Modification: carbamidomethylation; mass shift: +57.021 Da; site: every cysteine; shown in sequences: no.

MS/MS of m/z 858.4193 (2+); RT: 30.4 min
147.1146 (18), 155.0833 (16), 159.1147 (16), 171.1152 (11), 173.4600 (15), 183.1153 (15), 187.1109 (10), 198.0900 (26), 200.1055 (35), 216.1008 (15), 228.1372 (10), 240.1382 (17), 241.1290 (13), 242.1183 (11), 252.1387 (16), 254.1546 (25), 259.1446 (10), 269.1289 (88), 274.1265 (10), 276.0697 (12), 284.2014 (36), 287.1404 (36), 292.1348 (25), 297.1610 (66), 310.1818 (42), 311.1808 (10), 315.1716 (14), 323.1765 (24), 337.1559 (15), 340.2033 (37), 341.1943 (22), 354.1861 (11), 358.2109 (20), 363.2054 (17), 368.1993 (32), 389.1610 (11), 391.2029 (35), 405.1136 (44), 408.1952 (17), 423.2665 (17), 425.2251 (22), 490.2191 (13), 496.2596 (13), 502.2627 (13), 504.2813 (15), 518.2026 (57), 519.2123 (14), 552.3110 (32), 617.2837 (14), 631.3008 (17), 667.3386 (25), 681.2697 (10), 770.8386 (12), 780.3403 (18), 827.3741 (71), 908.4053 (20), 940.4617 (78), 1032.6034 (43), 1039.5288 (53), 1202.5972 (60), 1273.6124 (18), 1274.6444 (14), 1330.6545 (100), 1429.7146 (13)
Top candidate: AGASVGAYVICDEIYK
Probability correct: 99%
Modifications: only the fixed ones
Molecular formula: C76H118N18O25S
Precursor error: +0.2 ppm
Intensity explained: 62%
Backbone bonds with an ion: 13 of 15
Source protein: 8-amino-7-oxononanoate synthase (bioF, D5RDM5)
Location: 227-242
Neutral mass: 1714.824 Da
Fragment ions:
| m/z | ion |
|---|---|
| 147.1146 | y1 |
| 159.1147 | SV-CO internal |
| 187.1109 | SV internal |
| 198.0900 | GAS-H2O internal |
| 200.1055 | b3 |
| 216.1008 | GAS internal |
| 228.1372 | VGA internal |
| 259.1446 | a4 |
| 269.1289 | b4-H2O |
| 274.1265 | IC internal |
| 276.0697 | CD internal |
| 287.1404 | b4 |
| 292.1348 | GAY internal |
| 310.1818 | y2 |
| 315.1716 | GASV internal |
| 368.1993 | b5-H2O |
| 391.2029 | VGAY internal |
| 405.1136 | CDE internal |
| 423.2665 | y3 |
| 425.2251 | b6-H2O |
| 496.2596 | b7-H2O |
| 518.2026 | ICDE internal |
| 552.3110 | y4 |
| 667.3386 | y5 |
| 827.3741 | y6 |
| 940.4617 | y7 |
| 1039.5288 | y8 |
| 1202.5972 | y9 |
| 1273.6124 | y10 |
| 1330.6545 | y11 |
| 1429.7146 | y12 |

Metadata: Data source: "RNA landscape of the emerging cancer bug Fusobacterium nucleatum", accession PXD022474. Species of origin: Fusobacterium nucleatum subsp. nucleatum ATCC 23726. Protease: trypsin. The peptide ions were fragmented by HCD; the mass spectrometer was Orbitrap Fusion.